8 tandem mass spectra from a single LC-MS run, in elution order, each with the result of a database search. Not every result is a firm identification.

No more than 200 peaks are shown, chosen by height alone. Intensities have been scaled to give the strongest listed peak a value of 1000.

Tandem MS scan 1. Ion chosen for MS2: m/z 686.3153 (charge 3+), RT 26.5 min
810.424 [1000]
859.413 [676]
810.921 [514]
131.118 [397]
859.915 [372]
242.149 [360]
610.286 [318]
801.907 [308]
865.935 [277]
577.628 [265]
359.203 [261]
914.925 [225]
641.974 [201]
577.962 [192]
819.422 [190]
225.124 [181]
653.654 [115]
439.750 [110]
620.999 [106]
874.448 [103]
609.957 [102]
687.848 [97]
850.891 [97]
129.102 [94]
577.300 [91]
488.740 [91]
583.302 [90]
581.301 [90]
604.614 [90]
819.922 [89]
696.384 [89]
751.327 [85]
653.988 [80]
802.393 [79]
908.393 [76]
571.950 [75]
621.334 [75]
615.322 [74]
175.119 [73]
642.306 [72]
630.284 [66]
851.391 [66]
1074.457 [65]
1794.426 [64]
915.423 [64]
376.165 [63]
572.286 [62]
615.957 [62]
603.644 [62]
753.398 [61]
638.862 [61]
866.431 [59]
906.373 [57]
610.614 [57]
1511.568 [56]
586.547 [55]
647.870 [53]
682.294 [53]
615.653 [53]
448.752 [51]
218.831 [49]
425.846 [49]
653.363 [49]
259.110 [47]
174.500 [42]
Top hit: IQNNDNVGKPKS[+79.9663]RS[+79.9663]PSR - fairly confident
Molecular formula: C77H135N29O33P2
Calculated monoisotopic mass: 2055.9252 Da
Intensity explained: 29%
Residues whose order the peaks leave open: I1-Q2, N3-V7, G8-S12, R13-S14, P15-S16
Fragment annotation: 175.119 [y1] | 359.203 [y3] | 682.294 [y5] | 630.284 [y10(2+)] | 908.393 [y15(2+)] | 242.149 [b2] | 751.327 [y6-98] | 376.165 [y6-98(2+)] | 488.740 [y8-98(2+)] | 581.301 [y10-98(2+)] | 802.393 [y14-98(2+)] | 859.413 [y15-98(2+)] | 225.124 [b2-17] | 653.654 [p-98(3+)] | 653.988 [p-98(3+) isotope] | 859.915 [y15-98(2+) isotope]

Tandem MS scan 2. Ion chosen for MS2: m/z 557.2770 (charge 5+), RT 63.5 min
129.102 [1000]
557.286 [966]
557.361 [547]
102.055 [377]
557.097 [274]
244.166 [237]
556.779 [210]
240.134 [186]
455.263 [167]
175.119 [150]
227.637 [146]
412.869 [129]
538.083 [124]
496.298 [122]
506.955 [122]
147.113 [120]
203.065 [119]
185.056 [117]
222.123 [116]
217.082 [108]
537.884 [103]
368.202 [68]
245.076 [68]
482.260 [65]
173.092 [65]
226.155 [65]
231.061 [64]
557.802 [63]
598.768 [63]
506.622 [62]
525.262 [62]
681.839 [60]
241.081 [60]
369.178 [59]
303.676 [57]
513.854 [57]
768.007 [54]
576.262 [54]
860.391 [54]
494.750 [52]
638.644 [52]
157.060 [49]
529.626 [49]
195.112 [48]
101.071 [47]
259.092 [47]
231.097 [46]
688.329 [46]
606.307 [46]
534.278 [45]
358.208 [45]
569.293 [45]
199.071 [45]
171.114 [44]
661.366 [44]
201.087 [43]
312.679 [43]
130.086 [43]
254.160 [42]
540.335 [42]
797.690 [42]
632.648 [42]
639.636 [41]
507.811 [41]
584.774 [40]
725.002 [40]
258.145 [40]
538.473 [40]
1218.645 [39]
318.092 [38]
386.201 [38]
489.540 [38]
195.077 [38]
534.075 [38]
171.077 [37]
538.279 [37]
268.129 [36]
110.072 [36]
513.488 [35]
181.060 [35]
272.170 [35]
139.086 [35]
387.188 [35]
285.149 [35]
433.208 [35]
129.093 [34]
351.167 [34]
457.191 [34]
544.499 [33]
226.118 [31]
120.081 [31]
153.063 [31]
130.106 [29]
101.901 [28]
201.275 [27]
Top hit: RPNKQEESES[+79.9663]PVERPLKENPPNK - leaning / RPNKQEES[+79.9663]ESPVERPLKENPPNK - doubtful
Fragment annotation, assuming the first: 147.113 [y1] | 358.208 [y3] | 455.263 [y4] | 569.293 [y5] | 285.149 [y5(2+)] | 661.366 [y11(2+)] | 506.622 [y13(3+)] | 254.160 [b2] | 368.202 [b3] | 496.298 [b4] | 312.679 [b5(2+)] | 129.102 [y1-18] | 130.086 [y1-17] | 303.676 [b5-18(2+)] | 433.208 [b7-17(2+)] | 101.071 [imm(Q)] | 102.055 [imm(E)] | 130.106 [y1-18 isotope]

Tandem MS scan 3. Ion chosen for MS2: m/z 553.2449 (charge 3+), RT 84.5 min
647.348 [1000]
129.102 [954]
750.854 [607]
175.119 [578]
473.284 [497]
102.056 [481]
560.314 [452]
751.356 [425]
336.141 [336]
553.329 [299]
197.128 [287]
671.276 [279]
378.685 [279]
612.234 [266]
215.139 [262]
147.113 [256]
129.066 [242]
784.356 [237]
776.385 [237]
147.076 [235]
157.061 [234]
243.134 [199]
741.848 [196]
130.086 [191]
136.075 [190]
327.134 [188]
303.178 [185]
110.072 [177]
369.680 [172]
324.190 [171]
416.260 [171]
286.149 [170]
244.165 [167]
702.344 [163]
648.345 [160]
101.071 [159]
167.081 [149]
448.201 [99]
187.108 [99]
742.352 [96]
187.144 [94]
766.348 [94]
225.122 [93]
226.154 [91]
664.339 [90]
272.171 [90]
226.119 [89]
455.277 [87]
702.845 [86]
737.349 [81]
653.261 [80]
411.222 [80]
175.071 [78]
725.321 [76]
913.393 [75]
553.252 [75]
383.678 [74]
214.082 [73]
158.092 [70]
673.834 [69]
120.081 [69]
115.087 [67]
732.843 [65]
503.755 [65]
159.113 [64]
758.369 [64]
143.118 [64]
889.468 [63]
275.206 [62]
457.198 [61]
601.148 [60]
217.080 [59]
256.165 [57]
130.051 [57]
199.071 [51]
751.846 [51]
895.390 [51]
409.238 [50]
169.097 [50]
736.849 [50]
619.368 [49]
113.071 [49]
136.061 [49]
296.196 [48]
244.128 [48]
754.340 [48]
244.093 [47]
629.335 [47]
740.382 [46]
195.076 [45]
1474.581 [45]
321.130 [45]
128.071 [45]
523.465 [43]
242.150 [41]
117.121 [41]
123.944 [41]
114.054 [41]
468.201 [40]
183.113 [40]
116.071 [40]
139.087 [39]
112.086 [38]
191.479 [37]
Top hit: SS[+79.9663]GGREDLESSGLQR - leaning / S[+79.9663]SGGREDLESSGLQR - doubtful
Fragment annotation, assuming the first: 175.119 [y1] | 303.178 [y2] | 416.260 [y3] | 473.284 [y4] | 560.314 [y5] | 647.348 [y6] | 776.385 [y7] | 889.468 [y8] | 673.834 [y12(2+)] | 702.344 [y13(2+)] | 158.092 [y1-17] | 286.149 [y2-17] | 629.335 [y6-18] | 758.369 [y7-18] | 736.849 [y14-98(2+)] | 157.061 [b2-98] | 214.082 [b3-98] | 671.276 [b7-98] | 336.141 [b7-98(2+)] | 784.356 [b8-98] | 913.393 [b9-98] | 457.198 [b9-98(2+)] | 101.071 [imm(Q)] | 102.056 [imm(E)] | 112.086 [imm(R-17)] | 648.345 [y6 isotope] | 702.845 [y13(2+) isotope] | 737.349 [y14-98(2+) isotope]

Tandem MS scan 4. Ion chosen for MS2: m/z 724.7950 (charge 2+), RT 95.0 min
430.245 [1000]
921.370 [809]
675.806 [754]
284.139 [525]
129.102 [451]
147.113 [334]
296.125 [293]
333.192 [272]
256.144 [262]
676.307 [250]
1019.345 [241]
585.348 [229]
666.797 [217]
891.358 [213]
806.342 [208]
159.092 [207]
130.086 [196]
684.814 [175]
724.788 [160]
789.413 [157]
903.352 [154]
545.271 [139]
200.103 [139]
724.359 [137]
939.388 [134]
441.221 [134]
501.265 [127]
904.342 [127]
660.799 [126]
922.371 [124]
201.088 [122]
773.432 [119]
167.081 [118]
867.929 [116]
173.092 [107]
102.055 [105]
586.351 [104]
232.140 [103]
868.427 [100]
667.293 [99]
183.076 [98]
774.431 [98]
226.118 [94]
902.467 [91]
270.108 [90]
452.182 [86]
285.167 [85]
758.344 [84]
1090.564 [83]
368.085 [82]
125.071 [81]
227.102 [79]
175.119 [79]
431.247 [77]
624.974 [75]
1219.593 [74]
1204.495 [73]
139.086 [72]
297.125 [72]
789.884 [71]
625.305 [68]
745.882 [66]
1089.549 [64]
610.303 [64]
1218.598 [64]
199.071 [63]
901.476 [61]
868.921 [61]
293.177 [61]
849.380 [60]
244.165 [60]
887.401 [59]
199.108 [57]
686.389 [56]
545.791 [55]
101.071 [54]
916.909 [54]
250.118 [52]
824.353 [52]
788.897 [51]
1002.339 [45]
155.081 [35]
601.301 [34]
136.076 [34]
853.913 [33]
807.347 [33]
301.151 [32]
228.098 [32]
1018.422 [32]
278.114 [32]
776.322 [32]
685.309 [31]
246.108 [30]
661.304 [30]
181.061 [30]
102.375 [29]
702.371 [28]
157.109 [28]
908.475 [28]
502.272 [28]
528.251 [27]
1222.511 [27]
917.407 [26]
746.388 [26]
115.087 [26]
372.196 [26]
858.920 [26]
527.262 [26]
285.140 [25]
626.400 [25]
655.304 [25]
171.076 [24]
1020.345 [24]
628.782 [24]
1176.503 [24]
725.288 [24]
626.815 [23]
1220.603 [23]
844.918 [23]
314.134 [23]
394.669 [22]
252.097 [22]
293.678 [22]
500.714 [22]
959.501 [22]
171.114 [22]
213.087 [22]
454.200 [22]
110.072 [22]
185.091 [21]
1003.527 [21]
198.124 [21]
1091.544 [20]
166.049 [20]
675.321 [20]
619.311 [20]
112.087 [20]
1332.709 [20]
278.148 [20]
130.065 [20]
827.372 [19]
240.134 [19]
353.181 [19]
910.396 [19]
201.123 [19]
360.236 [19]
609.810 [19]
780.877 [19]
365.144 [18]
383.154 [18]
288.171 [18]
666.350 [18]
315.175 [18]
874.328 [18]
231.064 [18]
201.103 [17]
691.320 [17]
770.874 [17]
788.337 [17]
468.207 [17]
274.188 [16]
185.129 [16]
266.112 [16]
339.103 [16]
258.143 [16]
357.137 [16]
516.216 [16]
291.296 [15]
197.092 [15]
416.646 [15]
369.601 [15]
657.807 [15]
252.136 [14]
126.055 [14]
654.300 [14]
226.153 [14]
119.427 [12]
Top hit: RQSS[+79.9663]SYDDPWK - leaning / RQSSS[+79.9663]YDDPWK - doubtful
Fragment annotation, assuming the first: 147.113 [y1] | 333.192 [y2] | 430.245 [y3] | 545.271 [y4] | 910.396 [y7] | 285.167 [b2] | 372.196 [b3] | 1019.345 [b8] | 129.102 [y1-18] | 130.086 [y1-17] | 527.262 [y4-18] | 441.221 [b4-98] | 528.251 [b5-98] | 691.320 [b6-98] | 806.342 [b7-98] | 921.370 [b8-98] | 1018.422 [b9-98] | 1204.495 [b10-98] | 675.806 [p-98(2+)] | 101.071 [imm(Q)] | 112.087 [imm(R-17)] | 136.076 [imm(Y)] | 159.092 [imm(W)] | 431.247 [y3 isotope] | 676.307 [p-98(2+) isotope] | 807.347 [b7-98 isotope] | 922.371 [b8-98 isotope] | 1020.345 [b8 isotope]

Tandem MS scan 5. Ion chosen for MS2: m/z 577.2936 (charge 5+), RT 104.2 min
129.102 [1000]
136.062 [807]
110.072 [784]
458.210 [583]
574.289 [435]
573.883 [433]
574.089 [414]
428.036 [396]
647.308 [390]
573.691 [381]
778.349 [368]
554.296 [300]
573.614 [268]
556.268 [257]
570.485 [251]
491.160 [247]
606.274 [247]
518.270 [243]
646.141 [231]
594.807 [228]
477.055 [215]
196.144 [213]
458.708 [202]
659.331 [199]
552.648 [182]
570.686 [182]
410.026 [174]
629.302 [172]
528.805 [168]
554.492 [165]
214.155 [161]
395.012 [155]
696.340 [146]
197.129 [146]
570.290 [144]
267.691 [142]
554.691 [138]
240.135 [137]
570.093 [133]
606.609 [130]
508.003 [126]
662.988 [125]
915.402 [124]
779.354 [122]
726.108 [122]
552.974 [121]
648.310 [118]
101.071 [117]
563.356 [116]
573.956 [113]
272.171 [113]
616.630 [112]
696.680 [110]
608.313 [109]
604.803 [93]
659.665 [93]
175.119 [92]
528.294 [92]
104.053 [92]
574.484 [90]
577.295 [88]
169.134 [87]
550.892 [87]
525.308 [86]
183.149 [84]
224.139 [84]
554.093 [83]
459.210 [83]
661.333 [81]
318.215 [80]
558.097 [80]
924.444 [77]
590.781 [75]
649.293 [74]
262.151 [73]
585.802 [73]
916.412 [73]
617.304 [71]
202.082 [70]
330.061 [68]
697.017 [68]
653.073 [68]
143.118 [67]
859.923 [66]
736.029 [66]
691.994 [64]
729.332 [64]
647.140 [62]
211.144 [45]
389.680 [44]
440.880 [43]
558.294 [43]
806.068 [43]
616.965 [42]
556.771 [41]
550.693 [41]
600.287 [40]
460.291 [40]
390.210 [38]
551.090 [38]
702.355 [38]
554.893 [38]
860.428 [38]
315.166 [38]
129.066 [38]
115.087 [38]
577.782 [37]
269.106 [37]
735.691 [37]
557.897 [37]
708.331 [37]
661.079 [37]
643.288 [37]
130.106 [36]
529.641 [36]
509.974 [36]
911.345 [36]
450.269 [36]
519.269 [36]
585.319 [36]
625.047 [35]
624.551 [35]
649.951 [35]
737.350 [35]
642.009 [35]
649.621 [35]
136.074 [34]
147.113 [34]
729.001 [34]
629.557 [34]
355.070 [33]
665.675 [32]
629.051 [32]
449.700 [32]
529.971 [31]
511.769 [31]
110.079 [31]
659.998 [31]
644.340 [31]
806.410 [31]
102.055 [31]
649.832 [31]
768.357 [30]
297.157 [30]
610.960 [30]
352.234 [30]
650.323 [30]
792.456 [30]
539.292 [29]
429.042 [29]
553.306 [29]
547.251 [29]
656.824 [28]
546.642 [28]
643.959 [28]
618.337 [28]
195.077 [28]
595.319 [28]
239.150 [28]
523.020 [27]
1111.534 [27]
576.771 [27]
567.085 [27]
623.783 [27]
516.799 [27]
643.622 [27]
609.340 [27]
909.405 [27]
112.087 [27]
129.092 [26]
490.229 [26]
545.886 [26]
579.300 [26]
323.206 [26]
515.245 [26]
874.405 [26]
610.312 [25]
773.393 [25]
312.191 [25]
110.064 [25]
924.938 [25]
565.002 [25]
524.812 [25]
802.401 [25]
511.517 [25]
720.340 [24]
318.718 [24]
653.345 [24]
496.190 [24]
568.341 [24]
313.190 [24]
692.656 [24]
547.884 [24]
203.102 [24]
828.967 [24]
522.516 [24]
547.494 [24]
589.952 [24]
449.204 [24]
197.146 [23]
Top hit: QIKPLTQKEPVRADS[+79.9663]PVHMEQQSR - confident
Molecular formula: C119H201N38O41PS
Calculated monoisotopic mass: 2881.4270 Da
Intensity explained: 39%
Residues whose order the peaks leave open: Q1-L5, T6-Q7, P10-S15, P16-V17
Fragment annotation: 175.119 [y1] | 262.151 [y2] | 390.210 [y3] | 518.270 [y4] | 647.308 [y5] | 778.349 [y6] | 389.680 [y6(2+)] | 915.402 [y7] | 458.210 [y7(2+)] | 1111.534 [y9] | 556.268 [y9(2+)] | 606.274 [y15(3+)] | 649.293 [y16(3+)] | 691.994 [y17(3+)] | 768.357 [y19(3+)] | 629.302 [y5-18] | 449.204 [y7-18(2+)] | 449.700 [y7-17(2+)] | 590.781 [y10-98(2+)] | 859.923 [y15-98(2+)] | 924.444 [y16-98(2+)] | 224.139 [b2-18] | 352.234 [b3-18] | 450.269 [b4-17] | 563.356 [b5-17] | 792.456 [b7-17] | 460.291 [b8-18(2+)] | 524.812 [b9-18(2+)] | 525.308 [b9-17(2+)] | 101.071 [a1] | 214.155 [a2] | 573.691 [p-18(5+)] | 573.883 [p-17(5+)] | 577.295 [p(5+)] | 312.191 [int. PLT] | 539.292 [int. PVRAD] | 102.055 [imm(E)] | 104.053 [imm(M)] | 110.072 [imm(H)] | 112.087 [imm(R-17)] | 458.708 [y7(2+) isotope] | 459.210 [y7(2+) 2nd isotope] | 519.269 [y4 isotope] | 556.771 [y9(2+) isotope] | 574.089 [p-17(5+) isotope] | 574.289 [p-17(5+) 2nd isotope] | 606.609 [y15(3+) isotope] | 648.310 [y5 isotope] | 649.621 [y16(3+) isotope] | 649.951 [y16(3+) 2nd isotope] | 779.354 [y6 isotope] | 860.428 [y15-98(2+) isotope] | 916.412 [y7 isotope] | 924.938 [y16-98(2+) isotope]

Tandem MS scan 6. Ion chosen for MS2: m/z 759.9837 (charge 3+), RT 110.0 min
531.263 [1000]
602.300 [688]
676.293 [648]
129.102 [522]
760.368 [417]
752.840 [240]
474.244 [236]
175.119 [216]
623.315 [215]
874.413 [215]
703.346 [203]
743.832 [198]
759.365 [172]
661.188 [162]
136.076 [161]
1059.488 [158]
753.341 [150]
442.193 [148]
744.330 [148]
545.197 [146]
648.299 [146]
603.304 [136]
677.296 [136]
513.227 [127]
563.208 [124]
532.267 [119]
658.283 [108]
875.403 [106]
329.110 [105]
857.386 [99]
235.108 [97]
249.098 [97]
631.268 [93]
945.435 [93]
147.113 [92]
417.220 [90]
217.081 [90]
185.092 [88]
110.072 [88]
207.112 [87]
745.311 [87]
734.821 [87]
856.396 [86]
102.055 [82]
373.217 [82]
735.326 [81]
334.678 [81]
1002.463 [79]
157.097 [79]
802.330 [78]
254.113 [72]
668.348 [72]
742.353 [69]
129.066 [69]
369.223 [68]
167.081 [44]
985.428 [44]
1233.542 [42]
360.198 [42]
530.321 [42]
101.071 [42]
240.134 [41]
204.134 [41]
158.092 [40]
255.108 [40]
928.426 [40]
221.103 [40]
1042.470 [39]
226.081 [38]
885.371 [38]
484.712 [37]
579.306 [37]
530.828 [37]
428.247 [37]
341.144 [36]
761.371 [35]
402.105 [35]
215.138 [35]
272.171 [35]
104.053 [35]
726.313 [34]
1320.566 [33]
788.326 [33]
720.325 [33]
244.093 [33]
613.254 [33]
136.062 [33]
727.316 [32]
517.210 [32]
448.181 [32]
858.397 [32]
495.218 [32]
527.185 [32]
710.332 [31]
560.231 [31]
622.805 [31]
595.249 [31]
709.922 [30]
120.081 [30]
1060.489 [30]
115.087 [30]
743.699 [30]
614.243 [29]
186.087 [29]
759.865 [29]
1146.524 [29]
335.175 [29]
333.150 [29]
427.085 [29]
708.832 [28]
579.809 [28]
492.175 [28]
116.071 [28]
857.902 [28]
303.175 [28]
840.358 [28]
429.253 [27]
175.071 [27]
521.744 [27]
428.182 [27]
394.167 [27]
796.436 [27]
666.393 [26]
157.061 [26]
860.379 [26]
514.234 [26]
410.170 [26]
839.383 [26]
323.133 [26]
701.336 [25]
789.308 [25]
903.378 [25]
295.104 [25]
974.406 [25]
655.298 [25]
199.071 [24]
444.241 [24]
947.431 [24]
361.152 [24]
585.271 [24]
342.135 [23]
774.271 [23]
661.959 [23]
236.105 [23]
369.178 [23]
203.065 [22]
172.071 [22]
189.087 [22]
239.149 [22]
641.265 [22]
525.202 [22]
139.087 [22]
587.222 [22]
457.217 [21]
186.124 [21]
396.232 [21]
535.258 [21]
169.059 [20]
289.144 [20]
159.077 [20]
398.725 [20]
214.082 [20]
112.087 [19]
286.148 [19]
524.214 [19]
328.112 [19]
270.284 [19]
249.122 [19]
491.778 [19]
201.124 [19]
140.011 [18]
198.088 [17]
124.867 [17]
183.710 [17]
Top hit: AYS[+79.9663]GSDLPSSSSGGANGTAGGGGGAR - fairly confident / AYSGS[+79.9663]DLPSSSSGGANGTAGGGGGAR - doubtful
Molecular formula: C86H137N30O41P
Calculated monoisotopic mass: 2276.9295 Da
Intensity explained: 52%
Residues whose order the peaks leave open: A1-Y2, G4-D6, P8-S10, G14-A15, N16-G17, G24-A25
Fragment annotation, assuming the first: 175.119 [y1] | 303.175 [y3] | 360.198 [y4] | 417.220 [y5] | 474.244 [y6] | 531.263 [y7] | 602.300 [y8] | 703.346 [y9] | 874.413 [y11] | 1002.463 [y13] | 1059.488 [y14] | 1146.524 [y15] | 1233.542 [y16] | 752.840 [y19(2+)] | 235.108 [b2] | 402.105 [b3] | 661.188 [b6] | 774.271 [b7] | 158.092 [y1-17] | 286.148 [y3-17] | 457.217 [y6-17] | 585.271 [y8-17] | 742.353 [y10-18] | 856.396 [y11-18] | 857.386 [y11-17] | 928.426 [y12-17] | 1042.470 [y14-17] | 743.832 [y19-18(2+)] | 361.152 [b4-98] | 448.181 [b5-98] | 563.208 [b6-98] | 676.293 [b7-98] | 860.379 [b9-98] | 207.112 [a2] | 101.071 [int. GA-28] | 129.066 [int. GA] | 157.061 [int. SS-18] | 157.097 [int. PS-28] | 159.077 [int. GT] | 167.081 [int. PS-18] | 172.071 [int. NG] | 175.071 [int. SS] | 185.092 [int. PS] | 186.087 [int. AN] | 203.065 [int. SD] | 427.085 [int. S[+79.9663]GSD] | 112.087 [imm(R-17)] | 136.076 [imm(Y)] | 532.267 [y7 isotope] | 603.304 [y8 isotope] | 677.296 [b7-98 isotope] | 744.330 [y19-18(2+) isotope] | 753.341 [y19(2+) isotope] | 858.397 [y11-17 isotope] | 1060.489 [y14 isotope]

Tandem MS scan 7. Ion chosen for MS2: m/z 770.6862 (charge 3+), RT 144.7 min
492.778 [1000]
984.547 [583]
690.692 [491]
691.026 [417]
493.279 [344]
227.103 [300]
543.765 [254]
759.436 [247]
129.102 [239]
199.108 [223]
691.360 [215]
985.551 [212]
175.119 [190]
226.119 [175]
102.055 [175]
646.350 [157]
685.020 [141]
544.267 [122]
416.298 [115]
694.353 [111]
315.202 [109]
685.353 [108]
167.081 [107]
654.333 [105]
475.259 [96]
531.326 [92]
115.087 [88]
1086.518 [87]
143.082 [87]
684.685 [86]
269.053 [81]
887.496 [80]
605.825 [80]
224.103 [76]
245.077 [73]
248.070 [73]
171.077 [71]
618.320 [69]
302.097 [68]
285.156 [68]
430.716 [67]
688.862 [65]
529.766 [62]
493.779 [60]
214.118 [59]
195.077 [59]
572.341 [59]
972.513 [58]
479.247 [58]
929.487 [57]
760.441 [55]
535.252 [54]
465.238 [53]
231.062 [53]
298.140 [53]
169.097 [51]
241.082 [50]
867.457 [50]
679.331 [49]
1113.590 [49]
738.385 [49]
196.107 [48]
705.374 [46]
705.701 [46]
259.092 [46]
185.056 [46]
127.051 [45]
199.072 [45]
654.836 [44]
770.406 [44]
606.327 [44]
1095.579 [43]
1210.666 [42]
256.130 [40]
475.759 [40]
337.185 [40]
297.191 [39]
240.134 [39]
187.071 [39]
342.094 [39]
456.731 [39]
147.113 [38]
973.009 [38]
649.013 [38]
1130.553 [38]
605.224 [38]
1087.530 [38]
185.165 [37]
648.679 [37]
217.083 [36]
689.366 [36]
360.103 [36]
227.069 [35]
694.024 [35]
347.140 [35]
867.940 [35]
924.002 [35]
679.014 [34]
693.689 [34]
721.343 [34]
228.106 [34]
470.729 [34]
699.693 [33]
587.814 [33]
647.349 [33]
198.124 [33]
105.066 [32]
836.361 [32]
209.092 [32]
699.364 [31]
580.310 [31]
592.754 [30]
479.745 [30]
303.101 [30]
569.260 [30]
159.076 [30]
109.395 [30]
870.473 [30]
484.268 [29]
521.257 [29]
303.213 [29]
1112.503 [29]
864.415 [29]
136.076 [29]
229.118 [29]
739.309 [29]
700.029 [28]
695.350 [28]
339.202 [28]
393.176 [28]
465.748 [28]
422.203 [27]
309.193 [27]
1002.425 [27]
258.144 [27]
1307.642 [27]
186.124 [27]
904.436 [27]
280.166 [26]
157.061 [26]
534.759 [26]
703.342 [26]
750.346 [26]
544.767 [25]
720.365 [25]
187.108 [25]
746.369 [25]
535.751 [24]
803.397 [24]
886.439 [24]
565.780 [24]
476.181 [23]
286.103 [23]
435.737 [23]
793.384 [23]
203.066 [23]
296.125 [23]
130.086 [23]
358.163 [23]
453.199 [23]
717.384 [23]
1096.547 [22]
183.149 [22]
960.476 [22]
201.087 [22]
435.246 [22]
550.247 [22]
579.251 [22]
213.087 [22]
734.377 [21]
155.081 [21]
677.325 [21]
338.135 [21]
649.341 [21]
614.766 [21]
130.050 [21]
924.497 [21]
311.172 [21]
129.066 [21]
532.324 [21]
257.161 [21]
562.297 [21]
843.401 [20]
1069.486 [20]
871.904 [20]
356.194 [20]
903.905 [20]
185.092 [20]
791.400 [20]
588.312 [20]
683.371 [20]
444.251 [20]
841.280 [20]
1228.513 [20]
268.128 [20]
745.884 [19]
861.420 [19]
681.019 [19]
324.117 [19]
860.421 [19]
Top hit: TS[+79.9663]PLKDNPS[+79.9663]PEPQLDDIKR - confident
Molecular formula: C92H154N26O39P2
Calculated monoisotopic mass: 2309.0342 Da
Intensity explained: 35%
Residues whose order the peaks leave open: T1-S2, P3-N7, P8-S9
Fragment annotation: 175.119 [y1] | 303.213 [y2] | 416.298 [y3] | 531.326 [y4] | 646.350 [y5] | 759.436 [y6] | 887.496 [y7] | 444.251 [y7(2+)] | 984.547 [y8] | 492.778 [y8(2+)] | 1113.590 [y9] | 605.825 [y10(2+)] | 269.053 [b2] | 836.361 [b7] | 257.161 [y4-18(2+)] | 870.473 [y7-17] | 435.246 [y7-18(2+)] | 435.737 [y7-17(2+)] | 484.268 [y8-17(2+)] | 1095.579 [y9-18] | 688.862 [y12-98(2+)] | 745.884 [y13-98(2+)] | 803.397 [y14-98(2+)] | 972.513 [y17-98(2+)] | 171.077 [b2-98] | 268.128 [b3-98] | 738.385 [b7-98] | 1002.425 [b9-98] | 550.247 [b10-98(2+)] | 614.766 [b11-98(2+)] | 339.202 [int. PQL] | 569.260 [int. PQLDD] | 102.055 [imm(E)] | 493.279 [y8(2+) isotope] | 493.779 [y8(2+) 2nd isotope] | 532.324 [y4 isotope] | 606.327 [y10(2+) isotope] | 647.349 [y5 isotope] | 689.366 [y12-98(2+) isotope] | 760.441 [y6 isotope] | 973.009 [y17-98(2+) isotope] | 985.551 [y8 isotope]

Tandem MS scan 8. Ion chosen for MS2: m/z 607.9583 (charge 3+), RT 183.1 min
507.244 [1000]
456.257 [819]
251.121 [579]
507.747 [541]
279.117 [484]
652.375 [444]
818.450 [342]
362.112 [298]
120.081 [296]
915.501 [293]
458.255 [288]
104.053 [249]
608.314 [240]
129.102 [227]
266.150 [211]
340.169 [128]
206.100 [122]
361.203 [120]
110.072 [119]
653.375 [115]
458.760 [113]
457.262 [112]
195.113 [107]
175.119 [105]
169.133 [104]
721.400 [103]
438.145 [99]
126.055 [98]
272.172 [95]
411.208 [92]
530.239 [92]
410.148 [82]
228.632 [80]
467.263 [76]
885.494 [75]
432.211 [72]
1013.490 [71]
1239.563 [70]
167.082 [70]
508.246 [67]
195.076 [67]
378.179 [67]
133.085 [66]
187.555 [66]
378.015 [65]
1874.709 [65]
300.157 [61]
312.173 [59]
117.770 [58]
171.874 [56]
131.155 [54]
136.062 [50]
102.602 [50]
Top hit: MFVSSSGLPPS[+79.9663]PVPSPR - confident
Molecular formula: C78H125N20O26PS
Calculated monoisotopic mass: 1820.8532 Da
Intensity explained: 71%
Residues whose order the peaks leave open: M1-F2, V3-L8, P9-S11, P12-V13, P14-S15
Fragment annotation: 175.119 [y1] | 272.172 [y2] | 456.257 [y4] | 228.632 [y4(2+)] | 652.375 [y6] | 1013.490 [y9] | 507.244 [y9(2+)] | 279.117 [b2] | 721.400 [y7-98] | 361.203 [y7-98(2+)] | 818.450 [y8-98] | 915.501 [y9-98] | 458.255 [y9-98(2+)] | 251.121 [a2] | 195.113 [int. PP] | 362.112 [int. PPS[+79.9663]] | 104.053 [imm(M)] | 120.081 [imm(F)] | 457.262 [y4 isotope] | 458.760 [y9-98(2+) isotope] | 507.747 [y9(2+) isotope] | 508.246 [y9(2+) 2nd isotope] | 653.375 [y6 isotope]

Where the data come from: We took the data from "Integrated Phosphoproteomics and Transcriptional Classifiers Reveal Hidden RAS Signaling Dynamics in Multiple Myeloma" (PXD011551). The specimen is from Homo sapiens. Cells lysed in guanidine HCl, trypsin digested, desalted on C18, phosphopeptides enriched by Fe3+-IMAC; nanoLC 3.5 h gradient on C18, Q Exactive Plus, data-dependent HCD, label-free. Recorded for this sample: health: multiple myeloma; strain: AMO-1; extract: phosphopeptide enrichment (Fe3+-IMAC). The digesting enzyme was trypsin. The mass spectrometer used was Q Exactive Plus, with HCD as the fragmentation method.